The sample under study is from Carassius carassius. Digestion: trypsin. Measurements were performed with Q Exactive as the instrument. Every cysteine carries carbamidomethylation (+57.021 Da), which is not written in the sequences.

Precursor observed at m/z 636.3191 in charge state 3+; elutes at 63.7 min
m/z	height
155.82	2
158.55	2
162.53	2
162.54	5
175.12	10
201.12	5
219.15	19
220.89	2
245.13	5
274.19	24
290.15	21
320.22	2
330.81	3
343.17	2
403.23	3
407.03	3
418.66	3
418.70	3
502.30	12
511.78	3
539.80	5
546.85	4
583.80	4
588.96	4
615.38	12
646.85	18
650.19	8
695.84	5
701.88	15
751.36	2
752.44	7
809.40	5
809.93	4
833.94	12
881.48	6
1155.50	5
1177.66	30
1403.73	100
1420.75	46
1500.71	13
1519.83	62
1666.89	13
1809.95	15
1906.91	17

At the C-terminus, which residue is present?
The residue is arginine (R).

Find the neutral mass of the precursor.
Neutral mass: 1905.935 Da; formula: (m/z − 1.00728) × 3.

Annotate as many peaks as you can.
y1 = 175.12; y2 = 274.19; y3 = 403.23; y4 = 502.30; y5 = 615.38; y6 = 752.44; y7 = 881.48; y11^2 = 695.84; y13^2 = 809.40; y14^3 = 588.96; b3 = 290.15; b10 = 1155.50; y9-H3PO4^2 = 539.80; y10-H3PO4 = 1177.66; y11-H3PO4^2 = 646.85; y12-H3PO4 = 1420.75; y12-H2O = 1500.71; y12-NH3^2 = 751.36; y13-H3PO4 = 1519.83; y14-H3PO4 = 1666.89; y14-H3PO4^2 = 833.94

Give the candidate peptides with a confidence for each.
  AAFVQDVS(ph)KEHIVEVR, 99%